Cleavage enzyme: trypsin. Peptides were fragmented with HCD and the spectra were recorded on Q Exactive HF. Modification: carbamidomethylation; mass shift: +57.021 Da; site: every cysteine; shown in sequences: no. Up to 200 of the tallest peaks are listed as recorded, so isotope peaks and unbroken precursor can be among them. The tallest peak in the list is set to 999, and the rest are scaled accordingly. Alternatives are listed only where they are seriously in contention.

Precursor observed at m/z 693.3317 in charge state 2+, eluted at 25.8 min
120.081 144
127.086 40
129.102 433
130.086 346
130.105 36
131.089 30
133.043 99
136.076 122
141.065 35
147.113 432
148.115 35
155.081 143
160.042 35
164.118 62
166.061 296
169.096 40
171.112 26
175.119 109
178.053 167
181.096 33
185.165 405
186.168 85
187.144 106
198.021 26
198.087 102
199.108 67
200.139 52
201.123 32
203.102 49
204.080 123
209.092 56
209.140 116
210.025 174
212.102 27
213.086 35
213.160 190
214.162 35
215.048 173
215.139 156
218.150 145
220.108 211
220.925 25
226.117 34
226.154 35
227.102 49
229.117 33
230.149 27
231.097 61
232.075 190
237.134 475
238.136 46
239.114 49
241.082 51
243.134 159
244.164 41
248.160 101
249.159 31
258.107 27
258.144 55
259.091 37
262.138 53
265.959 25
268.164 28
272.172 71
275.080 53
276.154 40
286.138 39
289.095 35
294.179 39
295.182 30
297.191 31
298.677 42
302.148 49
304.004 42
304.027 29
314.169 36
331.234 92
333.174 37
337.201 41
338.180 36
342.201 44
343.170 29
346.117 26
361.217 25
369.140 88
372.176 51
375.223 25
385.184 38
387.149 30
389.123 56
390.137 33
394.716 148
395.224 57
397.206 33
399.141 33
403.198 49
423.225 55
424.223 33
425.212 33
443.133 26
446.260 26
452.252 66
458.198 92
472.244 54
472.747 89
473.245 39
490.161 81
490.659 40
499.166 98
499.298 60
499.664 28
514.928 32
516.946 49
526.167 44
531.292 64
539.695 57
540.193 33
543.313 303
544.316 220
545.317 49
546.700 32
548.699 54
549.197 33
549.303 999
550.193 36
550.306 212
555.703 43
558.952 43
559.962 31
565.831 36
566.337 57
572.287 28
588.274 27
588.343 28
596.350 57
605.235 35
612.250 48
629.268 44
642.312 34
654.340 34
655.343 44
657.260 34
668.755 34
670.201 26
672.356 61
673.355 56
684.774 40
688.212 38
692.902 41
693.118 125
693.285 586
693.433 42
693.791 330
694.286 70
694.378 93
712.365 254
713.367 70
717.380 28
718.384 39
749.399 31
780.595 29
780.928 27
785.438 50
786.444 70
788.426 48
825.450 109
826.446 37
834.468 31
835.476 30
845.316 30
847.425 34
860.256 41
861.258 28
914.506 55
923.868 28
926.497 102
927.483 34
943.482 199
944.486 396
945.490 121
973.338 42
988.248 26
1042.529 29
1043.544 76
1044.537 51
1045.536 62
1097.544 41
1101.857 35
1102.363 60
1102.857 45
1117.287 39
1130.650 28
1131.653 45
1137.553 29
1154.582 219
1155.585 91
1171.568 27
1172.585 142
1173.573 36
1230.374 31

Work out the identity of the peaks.
y5	549.303
y1-H2O	129.102
y1	147.113
y1-NH3	130.086
y6	712.365
y11	1154.582
y5 isotope	550.306
b2	232.075
imm(F)	120.081
a2	204.080
imm(Y)	136.076
y7	825.450
y8	926.497
y2	248.160
imm(C(cam))	133.043
y11 isotope	1155.585
y6 isotope	713.367
y4	452.252
y5-H2O	531.292
y3	395.224
int(CGGN)	389.123
int(CGG)	275.080
int(PGFT)	403.198
int(PGF)	302.148
y7 isotope	826.446
y1-H2O isotope	130.105
y1 isotope	148.115
b3	289.095
b7-NH3	657.260
y1-NH3 isotope	131.089
y11-NH3	1137.553
y2-H2O	230.149
b4	346.117
b5-NH3	443.133

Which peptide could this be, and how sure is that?
ACGGNTLYPGFTK
Estimated confidence: very high

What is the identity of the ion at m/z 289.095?
It is b3 at m/z 289.095: the first 3 residues (ACG), charge 1+.

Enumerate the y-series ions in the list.
y1, y2, y3, y4, y5, y6, y7, y8 and y11.